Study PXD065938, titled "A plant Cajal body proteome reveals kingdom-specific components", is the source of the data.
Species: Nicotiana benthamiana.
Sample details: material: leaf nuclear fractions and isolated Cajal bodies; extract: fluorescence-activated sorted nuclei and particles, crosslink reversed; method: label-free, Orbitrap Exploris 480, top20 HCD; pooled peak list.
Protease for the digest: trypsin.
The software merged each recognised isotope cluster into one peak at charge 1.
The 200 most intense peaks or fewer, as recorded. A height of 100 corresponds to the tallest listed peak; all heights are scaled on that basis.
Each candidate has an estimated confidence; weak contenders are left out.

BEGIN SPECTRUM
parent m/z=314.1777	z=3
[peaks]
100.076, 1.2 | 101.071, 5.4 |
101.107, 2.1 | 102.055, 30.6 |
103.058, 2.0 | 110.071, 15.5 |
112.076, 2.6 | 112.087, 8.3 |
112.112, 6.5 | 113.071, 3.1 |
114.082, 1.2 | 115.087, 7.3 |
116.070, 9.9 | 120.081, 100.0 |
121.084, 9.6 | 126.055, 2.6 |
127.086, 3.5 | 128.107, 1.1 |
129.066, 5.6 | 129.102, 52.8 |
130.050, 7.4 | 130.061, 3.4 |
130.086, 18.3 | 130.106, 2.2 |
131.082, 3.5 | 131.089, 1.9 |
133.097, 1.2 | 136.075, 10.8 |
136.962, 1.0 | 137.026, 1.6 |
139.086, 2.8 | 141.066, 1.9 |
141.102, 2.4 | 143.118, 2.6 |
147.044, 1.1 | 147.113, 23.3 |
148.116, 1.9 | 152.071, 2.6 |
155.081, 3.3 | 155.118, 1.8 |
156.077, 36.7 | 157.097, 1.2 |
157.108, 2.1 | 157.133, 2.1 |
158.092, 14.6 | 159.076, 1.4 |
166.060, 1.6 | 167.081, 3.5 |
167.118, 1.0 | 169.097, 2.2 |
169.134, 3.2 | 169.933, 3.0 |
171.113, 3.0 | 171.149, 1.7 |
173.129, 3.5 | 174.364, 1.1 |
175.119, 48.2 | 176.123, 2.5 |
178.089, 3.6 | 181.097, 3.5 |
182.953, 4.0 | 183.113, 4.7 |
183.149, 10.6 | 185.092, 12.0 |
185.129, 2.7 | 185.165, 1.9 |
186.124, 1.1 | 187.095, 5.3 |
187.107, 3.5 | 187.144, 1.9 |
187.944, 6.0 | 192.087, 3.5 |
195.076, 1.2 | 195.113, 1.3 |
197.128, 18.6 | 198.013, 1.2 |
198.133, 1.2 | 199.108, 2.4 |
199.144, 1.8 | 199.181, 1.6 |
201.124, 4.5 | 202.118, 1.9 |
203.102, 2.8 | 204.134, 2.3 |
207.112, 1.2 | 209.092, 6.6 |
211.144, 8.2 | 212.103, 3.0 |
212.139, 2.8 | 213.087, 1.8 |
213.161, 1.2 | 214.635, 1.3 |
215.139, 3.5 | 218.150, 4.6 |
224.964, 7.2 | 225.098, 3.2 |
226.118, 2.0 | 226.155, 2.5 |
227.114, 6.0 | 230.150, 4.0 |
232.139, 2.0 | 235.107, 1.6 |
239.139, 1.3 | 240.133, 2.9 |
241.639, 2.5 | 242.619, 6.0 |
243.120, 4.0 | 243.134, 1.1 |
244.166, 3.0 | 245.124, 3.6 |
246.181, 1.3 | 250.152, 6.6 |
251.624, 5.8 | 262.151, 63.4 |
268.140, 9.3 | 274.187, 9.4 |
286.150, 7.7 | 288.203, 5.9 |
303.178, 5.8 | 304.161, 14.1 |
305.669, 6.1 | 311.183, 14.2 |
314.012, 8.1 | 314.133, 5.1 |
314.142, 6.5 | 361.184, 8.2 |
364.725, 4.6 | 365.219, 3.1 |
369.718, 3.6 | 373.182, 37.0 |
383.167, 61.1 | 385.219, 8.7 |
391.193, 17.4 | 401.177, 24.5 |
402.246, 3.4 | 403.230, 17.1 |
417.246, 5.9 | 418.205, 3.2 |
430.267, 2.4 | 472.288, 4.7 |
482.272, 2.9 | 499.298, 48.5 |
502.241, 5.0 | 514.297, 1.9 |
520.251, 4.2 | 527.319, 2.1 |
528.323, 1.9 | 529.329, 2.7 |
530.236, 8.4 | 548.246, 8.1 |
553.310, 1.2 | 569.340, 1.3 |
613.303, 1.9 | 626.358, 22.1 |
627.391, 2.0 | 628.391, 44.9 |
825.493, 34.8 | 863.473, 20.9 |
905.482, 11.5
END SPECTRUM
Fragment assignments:
175.119 → y1+ +R
274.187 → y2+ +V
402.246 → y3+ +Q
499.298 → y4+ +P
250.152 → y4++
627.391 → y5+ +K
364.725 → y6++ +T
825.493 → y7+ +P
213.087 → b2+ +DP
157.108 → y1-H2O+
158.092 → y1-NH3+
385.219 → y3-NH3+
482.272 → y4-NH3+
241.639 → y4-NH3++
195.076 → b2-H2O+
185.092 → a2+
101.071 → imm(Q)
101.107 → imm(K)
112.087 → imm(R-NH3)
176.123 → y1+ M+1
Proposed sequence: DPTKPQVR (confidence 0.99)
Chemical formula: C40H69N13O13
Calculated mass: 939.5138 Da
Precursor mass error: -2.7 ppm
Intensity explained: 17%
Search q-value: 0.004
Measured neutral mass: 939.511 Da
Residues the ladder does not order: none